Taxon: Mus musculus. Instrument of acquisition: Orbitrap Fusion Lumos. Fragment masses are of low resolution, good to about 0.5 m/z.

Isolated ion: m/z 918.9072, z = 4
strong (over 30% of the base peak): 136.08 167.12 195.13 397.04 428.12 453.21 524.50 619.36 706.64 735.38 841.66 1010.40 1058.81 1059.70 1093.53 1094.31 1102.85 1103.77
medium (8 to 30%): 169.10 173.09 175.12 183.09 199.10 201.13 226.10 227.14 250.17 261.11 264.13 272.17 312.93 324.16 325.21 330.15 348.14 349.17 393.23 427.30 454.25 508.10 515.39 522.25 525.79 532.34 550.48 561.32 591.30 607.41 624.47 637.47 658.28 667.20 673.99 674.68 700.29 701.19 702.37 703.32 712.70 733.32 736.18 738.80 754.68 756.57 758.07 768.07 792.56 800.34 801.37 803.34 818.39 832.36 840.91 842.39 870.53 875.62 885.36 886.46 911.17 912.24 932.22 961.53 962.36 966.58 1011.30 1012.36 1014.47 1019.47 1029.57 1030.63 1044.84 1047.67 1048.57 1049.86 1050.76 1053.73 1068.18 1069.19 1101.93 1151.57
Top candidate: TPS(ph)PPEEPS(ph)PLPS(ph)PTAS(ph)PNHTLAPASPAPVRPR
Estimated probability: 0.80
Other candidates: T(ph)PSPPEEPS(ph)PLPS(ph)PTAS(ph)PNHTLAPASPAPVRPR - 0.10
Positional isomers that this scan does not fully resolve.
Protein's organism: Mus musculus
Observed mass: 3671.600 Da
Annotation, assuming the first: b19++ = 1102.85 | y20+++ = 706.64 | y14++ = 735.38 | y7++ = 397.04 | y19++ = 1010.40 | b19-H2O++ or y21-H3PO4++ = 1093.53 | y10++ = 524.50 | y20++ = 1058.81 | y3 = 428.12 | b3-H2O or y6++ = 348.14 | b6-H3PO4 = 591.30 | y5 = 624.47 | y1 = 175.12 | y2 = 272.17 | y7 = 792.56 | y10 = 1047.67 | y16++ = 840.91 | y10-H2O = 1029.57 | b7 = 818.39 | b2 = 199.10